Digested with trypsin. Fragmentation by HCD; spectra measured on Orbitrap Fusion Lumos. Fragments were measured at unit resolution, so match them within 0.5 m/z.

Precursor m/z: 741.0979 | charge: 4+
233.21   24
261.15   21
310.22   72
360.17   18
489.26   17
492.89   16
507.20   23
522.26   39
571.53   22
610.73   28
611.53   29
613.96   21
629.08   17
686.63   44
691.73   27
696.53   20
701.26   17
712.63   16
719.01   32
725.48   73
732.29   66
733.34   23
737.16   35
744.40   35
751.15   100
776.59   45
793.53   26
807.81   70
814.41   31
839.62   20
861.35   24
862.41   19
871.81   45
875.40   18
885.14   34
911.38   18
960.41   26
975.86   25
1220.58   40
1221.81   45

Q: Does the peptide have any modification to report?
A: Yes. Present: oxidation on M4.

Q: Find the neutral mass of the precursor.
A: In daltons, 2960.362, from (m/z − 1.00728) × 4.

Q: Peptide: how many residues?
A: Its length is 24 residues.

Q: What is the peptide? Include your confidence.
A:
* DRWM[+15.9949]NVGHEDDELKPYVEPLPDYK (99%)

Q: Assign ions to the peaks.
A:
mz,ion
310.22,y2
522.26,y4
732.29,y6
861.35,y7
960.41,y8
1220.58,y10
610.73,y10 2+
975.86,y16 2+
696.53,y17 3+
360.17,b5 2+
875.40,b7
507.20,b8 2+
686.63,b11 2+
751.15,b12 2+
807.81,b13 2+
871.81,b14 2+
776.59,b19 3+
701.26,b5-H2O or b17 3+
733.34,y6 isotope

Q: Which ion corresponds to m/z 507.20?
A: m/z 507.20, ion b8 2+, the first 8 residues (DRWMNVGH), charge 2+.

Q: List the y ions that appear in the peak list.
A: y2, y4, y6, y7, y8, y10, y16 and y17.

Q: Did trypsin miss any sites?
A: The peptide has 1, after R2.

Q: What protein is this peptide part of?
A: Serine/threonine-protein kinase MARK2 (MARK2, Q7KZI7, Homo sapiens), residues 301 to 324.